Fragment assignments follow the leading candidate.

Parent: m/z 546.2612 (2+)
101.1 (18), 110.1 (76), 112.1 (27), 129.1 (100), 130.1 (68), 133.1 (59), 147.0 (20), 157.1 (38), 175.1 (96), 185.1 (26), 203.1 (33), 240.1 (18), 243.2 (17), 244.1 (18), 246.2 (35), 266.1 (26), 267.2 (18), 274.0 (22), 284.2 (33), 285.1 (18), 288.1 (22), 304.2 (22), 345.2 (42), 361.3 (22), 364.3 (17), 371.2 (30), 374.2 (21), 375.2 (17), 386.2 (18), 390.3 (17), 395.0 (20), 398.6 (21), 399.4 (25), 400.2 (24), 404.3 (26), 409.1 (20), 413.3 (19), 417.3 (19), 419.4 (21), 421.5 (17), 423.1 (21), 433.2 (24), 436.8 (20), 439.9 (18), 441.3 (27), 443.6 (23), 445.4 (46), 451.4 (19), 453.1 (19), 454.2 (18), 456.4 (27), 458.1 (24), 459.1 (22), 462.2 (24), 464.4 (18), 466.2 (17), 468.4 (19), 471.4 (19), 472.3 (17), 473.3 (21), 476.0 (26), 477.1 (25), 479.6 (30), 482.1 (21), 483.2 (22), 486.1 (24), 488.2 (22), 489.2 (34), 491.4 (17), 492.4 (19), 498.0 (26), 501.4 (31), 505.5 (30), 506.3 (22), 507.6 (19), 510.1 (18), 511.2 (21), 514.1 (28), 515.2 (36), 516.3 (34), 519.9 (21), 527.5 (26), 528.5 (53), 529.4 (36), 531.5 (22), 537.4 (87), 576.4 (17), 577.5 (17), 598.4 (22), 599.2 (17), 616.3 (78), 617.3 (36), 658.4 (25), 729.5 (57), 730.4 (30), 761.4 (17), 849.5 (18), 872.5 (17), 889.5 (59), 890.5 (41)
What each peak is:
- y1, 147.0
- y2, 284.2
- y3, 371.2
- y6, 616.3
- y7, 729.5
- y8, 889.5
- y8^2, 445.4
- b2, 203.1
- y1-H2O, 129.1
- y2-H2O, 266.1
- b2-H2O, 185.1
- b3-H2O, 345.2
- a2, 175.1
- y4 or b4-H2O, 458.1
- prec-H2O^2, 537.4
- imm(H), 110.1
- y6+i, 617.3
- y7+i, 730.4
- y8+i, 890.5
Best candidate: TTC[Carbamidomethyl]LASSSHK (99%)
Bond coverage: 6 of 9 | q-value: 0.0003 | Protein: UPF0688 protein C1orf174 homolog (Q80WR5) | Residues: 40-49 | Protein's organism: Mus musculus | Measured neutral mass: 1090.508 Da

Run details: The sample was taken from Mus musculus. The study asks how the C-terminal domain of the transcriptional coactivator PGC-1α binds RNA and assembles protein complexes in muscle cells. Recombinant His-tagged PGC-1α CTD was used to pull down interacting proteins from C2C12 myotube nuclear extracts, with or without RNase treatment, against no-bait controls; TMT proteomics was also performed. Proteolysis was carried out with trypsin. Expect fragment mass errors of up to 0.5 m/z.